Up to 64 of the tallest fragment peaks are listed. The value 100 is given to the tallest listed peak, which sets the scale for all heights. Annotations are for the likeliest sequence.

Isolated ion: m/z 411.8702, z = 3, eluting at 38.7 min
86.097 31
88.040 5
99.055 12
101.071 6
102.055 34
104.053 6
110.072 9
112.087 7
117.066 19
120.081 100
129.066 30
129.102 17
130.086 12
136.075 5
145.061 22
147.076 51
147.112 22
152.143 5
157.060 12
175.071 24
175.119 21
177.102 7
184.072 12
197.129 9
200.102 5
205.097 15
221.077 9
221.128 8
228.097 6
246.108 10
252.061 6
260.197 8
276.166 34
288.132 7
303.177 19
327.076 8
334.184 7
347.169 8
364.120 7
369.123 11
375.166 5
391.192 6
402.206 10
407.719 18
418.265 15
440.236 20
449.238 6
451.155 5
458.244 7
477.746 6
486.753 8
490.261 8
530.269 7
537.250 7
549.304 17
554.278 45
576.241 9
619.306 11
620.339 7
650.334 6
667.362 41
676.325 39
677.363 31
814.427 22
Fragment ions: 175.119 = y1; 303.177 = y2; 440.236 = y3; 554.278 = y4; 667.362 = y5; 334.184 = y5^2+; 814.427 = y6; 407.719 = y6^2+; 458.244 = y7^2+; 486.753 = y8^2+; 530.269 = y9^2+; 175.071 = b2; 537.250 = y4-NH3; 650.334 = y5-NH3; 449.238 = y7-H2O^2+; 477.746 = y8-H2O^2+; 157.060 = b2-H2O; 147.076 = a2; 228.097 = SGT-H2O internal; 246.108 = SGT internal; 86.097 = immonium L/I; 101.071 = immonium Q; 110.072 = immonium H; 112.087 = immonium R-NH3; 120.081 = immonium F
Best candidate: SSSGTFLNHQR (0.99)
Modified residues: none
Monoisotopic mass: 1232.5898 Da
Precursor error: -0.8 ppm
Intensity explained: 49%
Cleavages seen: 9 of 10
Neutral mass: 1232.589 Da
Further peaks fit a co-eluting peptide: GSGAMSAIK/2 at m/z 411.21, with 145.061 = b2; 147.112 = y1; 260.197 = y2; 418.265 = y4; 549.304 = y5; 620.339 = y6; 677.363 = y7

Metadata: The sample derives from Saccharomyces cerevisiae. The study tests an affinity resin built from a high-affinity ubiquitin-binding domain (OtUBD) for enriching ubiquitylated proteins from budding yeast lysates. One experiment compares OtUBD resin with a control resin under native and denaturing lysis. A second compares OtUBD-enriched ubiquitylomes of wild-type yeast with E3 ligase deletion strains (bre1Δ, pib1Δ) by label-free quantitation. The sample: material: whole cell lysate, affinity pulldown eluate; medium: YPD; time: mid-exponential phase. Proteolytic enzyme: trypsin. Which instrument? Q Exactive.